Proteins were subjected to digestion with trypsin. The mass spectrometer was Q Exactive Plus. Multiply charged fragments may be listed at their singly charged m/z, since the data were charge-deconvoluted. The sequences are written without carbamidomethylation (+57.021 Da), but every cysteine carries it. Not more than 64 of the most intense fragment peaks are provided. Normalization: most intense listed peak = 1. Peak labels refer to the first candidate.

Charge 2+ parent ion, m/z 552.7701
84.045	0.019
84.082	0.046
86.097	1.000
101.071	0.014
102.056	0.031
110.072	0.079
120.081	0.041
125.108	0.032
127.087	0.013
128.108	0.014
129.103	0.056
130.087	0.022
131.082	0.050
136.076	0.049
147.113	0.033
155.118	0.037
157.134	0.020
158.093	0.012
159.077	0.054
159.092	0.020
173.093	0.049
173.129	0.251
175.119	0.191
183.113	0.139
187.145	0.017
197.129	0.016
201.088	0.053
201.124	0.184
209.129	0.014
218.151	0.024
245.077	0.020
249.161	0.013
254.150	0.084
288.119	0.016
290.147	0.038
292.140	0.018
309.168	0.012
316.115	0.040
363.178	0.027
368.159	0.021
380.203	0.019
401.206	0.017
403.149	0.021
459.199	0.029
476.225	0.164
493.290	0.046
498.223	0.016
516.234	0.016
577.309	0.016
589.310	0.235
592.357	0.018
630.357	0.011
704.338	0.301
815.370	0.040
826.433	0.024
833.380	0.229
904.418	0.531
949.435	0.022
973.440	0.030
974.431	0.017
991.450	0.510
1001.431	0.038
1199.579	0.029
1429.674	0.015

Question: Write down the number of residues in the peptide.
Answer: Length: 9 residues.

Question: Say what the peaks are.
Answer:
- 84.045: imm(E-H2O)
- 86.097: imm(L/I)
- 102.056: imm(E)
- 131.082: SA-CO internal
- 158.093: y1-NH3
- 159.077: SA internal
- 159.092: imm(W)
- 173.093: AE-CO internal
- 173.129: a2
- 175.119: y1
- 183.113: b2-H2O
- 201.088: AE internal
- 201.124: b2
- 245.077: ED internal
- 254.150: b3-H2O
- 288.119: SAE internal
- 290.147: y2
- 316.115: AED internal
- 401.206: b4
- 403.149: SAED internal
- 459.199: y3-NH3
- 476.225: y3
- 498.223: b5-H2O
- 516.234: b5
- 589.310: y4
- 704.338: y5
- 815.370: y6-H2O
- 833.380: y6
- 904.418: y7
- 973.440: y8-H2O
- 974.431: y8-NH3
- 991.450: y8

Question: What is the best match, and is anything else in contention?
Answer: LSAEDIWDR, 99%

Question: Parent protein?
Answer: DNA topoisomerase 4 subunit B (parE, A0A4Q2E6A5), residues 307 to 315 (shared; other genes: 1).

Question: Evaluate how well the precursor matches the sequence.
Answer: m/z calculated: 552.7696. Resulting error: +0.8 ppm.